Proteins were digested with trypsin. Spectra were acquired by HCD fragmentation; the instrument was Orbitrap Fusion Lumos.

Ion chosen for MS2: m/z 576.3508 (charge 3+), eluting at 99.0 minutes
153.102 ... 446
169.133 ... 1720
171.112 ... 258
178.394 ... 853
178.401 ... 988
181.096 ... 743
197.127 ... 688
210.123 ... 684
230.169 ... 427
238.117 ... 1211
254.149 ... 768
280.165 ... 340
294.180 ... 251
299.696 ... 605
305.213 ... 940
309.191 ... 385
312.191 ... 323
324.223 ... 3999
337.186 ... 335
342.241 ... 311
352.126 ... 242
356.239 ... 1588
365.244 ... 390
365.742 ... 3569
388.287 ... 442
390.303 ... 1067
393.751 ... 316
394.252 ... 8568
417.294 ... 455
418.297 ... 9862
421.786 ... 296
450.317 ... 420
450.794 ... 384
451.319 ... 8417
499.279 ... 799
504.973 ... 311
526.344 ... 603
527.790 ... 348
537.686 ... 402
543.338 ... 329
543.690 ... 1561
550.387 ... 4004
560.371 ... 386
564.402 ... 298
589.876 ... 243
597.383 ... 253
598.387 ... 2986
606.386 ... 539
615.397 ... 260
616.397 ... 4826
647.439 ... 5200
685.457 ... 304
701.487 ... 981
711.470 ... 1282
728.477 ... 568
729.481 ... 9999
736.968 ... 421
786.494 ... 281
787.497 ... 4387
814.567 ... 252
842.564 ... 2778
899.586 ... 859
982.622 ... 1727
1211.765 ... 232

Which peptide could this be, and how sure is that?
[TMTpro]-IPTLIGT[Phospho]PVK[TMTpro] (prob. 99%)

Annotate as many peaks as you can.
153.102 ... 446 [unassigned]
169.133 ... 1720 [internal-PV-CO]
171.112 ... 258 [internal-IG]
178.394 ... 853 [unassigned]
178.401 ... 988 [unassigned]
181.096 ... 743 [unassigned]
197.127 ... 688 [internal-PV]
210.123 ... 684 [unassigned]
230.169 ... 427 [unassigned]
238.117 ... 1211 [unassigned]
254.149 ... 768 [unassigned]
280.165 ... 340 [unassigned]
294.180 ... 251 [internal-PTL-H2O]
299.696 ... 605 [unassigned]
305.213 ... 940 [whole tag]
309.191 ... 385 [unassigned]
312.191 ... 323 [internal-PTL]
324.223 ... 3999 [y3 2+]
337.186 ... 335 [unassigned]
342.241 ... 311 [unassigned]
352.126 ... 242 [internal-IGT[Phospho]]
356.239 ... 1588 [unassigned]
365.244 ... 390 [unassigned]
365.742 ... 3569 [y4-H3PO4 2+]
388.287 ... 442 [unassigned]
390.303 ... 1067 [a1]
393.751 ... 316 [unassigned]
394.252 ... 8568 [y5-H3PO4 2+]
417.294 ... 455 [unassigned]
418.297 ... 9862 [b1]
421.786 ... 296 [unassigned]
450.317 ... 420 [unassigned]
450.794 ... 384 [y6-H3PO4 2+]
451.319 ... 8417 [y1]
499.279 ... 799 [unassigned]
504.973 ... 311 [unassigned]
526.344 ... 603 [unassigned]
527.790 ... 348 [unassigned]
537.686 ... 402 [unassigned]
543.338 ... 329 [unassigned]
543.690 ... 1561 [precursor-H3PO4 3+]
550.387 ... 4004 [y2]
560.371 ... 386 [unassigned]
564.402 ... 298 [unassigned]
589.876 ... 243 [unassigned]
597.383 ... 253 [unassigned]
598.387 ... 2986 [b3-H2O]
606.386 ... 539 [y9-H3PO4 2+]
615.397 ... 260 [unassigned]
616.397 ... 4826 [b3]
647.439 ... 5200 [y3]
685.457 ... 304 [unassigned]
701.487 ... 981 [a4]
711.470 ... 1282 [b4-H2O]
728.477 ... 568 [unassigned]
729.481 ... 9999 [b4]
736.968 ... 421 [unassigned]
786.494 ... 281 [unassigned]
787.497 ... 4387 [y5-H3PO4]
814.567 ... 252 [a5]
842.564 ... 2778 [b5]
899.586 ... 859 [b6]
982.622 ... 1727 [b7-H3PO4]
1211.765 ... 232 [y9-H3PO4]

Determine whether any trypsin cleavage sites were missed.
None.

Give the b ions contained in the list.
b1, b3, b4, b5 and b6.